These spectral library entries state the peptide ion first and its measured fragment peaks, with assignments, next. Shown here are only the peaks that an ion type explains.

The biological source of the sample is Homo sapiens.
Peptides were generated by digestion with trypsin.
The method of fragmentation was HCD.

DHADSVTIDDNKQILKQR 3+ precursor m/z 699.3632
BEGIN PEAKS
- [110.072,5] (imm H)
- [175.120,14] (y1+)
- [201.124,13] (internal VT)
- [225.099,11] (a2+)
- [229.119,36] (internal ID)
- [235.083,13] (b2-H2O+)
- [253.094,100] (b2+)
- [303.178,6] (y2+)
- [306.121,8] (b3-H2O+)
- [324.131,27] (b3+)
- [439.157,11] (b4+)
- [544.358,17] (y4+)
- [607.251,10] (b6-H2O+)
- [657.439,22] (y5+)
- [736.414,11] (y12++)
- [785.501,16] (y6+)
- [829.463,16] (y14++)
- [886.983,26] (y15++)
- [913.579,8] (y7+)
- [922.505,12] (y16++)
END PEAKS
Chance of being right: 99%

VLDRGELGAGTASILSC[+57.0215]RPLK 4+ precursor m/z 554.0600
BEGIN PEAKS
- [129.102,22] (y1-H2O+)
- [130.086,26] (y1-NH3+)
- [147.113,33] (y1+)
- [185.165,51] (a2+)
- [213.160,16] (b2+)
- [357.251,12] (y3+)
- [412.221,6] (b8-NH3++)
- [458.199,10] (internal DRGE)
- [642.357,6] (a6+)
- [670.352,80] (b6+)
- [673.383,22] (y5+)
- [743.389,6] (y6-NH3+)
- [760.413,100] (y6+)
- [783.439,12] (b7+)
- [840.461,40] (b8+)
- [873.498,90] (y7+)
- [911.503,5] (b9+)
- [986.583,20] (y8+)
- [1073.616,30] (y9+)
- [1144.662,12] (y10+)
END PEAKS
Chance of being right: 99%

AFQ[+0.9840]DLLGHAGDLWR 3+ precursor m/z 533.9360
BEGIN PEAKS
- [110.071,3] (imm H)
- [120.081,73] (imm F)
- [175.119,6] (y1+)
- [191.118,100] (a2+)
- [195.088,4] (internal GH)
- [201.124,3] (internal DL-CO)
- [219.113,28] (b2+)
- [229.118,4] (internal DL)
- [244.093,1] (internal AGD)
- [245.077,6] (internal Q[+0.9840]D)
- [249.124,4] (internal FQ[+0.9840]-CO)
- [277.119,4] (internal FQ[+0.9840])
- [348.156,1] (b3+)
- [358.161,9] (internal Q[+0.9840]DL)
- [361.200,3] (y2+)
- [392.147,4] (internal FQ[+0.9840]D)
- [427.716,4] (y7++)
- [456.227,4] (y8++)
- [456.729,4] (y8++ 13C)
- [474.283,18] (y3+)
- [512.770,5] (y9++)
- [513.271,5] (y9++ 13C)
- [569.314,5] (y10++)
- [589.313,3] (y4+)
- [626.826,7] (y11++)
- [627.327,7] (y11++ 13C)
- [646.331,18] (y5+)
- [682.342,11] (y12-H2O++)
- [691.347,19] (y12++)
- [717.368,23] (y6+)
- [764.884,1] (y13++)
- [854.430,9] (y7+)
- [911.450,21] (y8+)
- [1024.535,5] (y9+)
END PEAKS
Chance of being right: 99%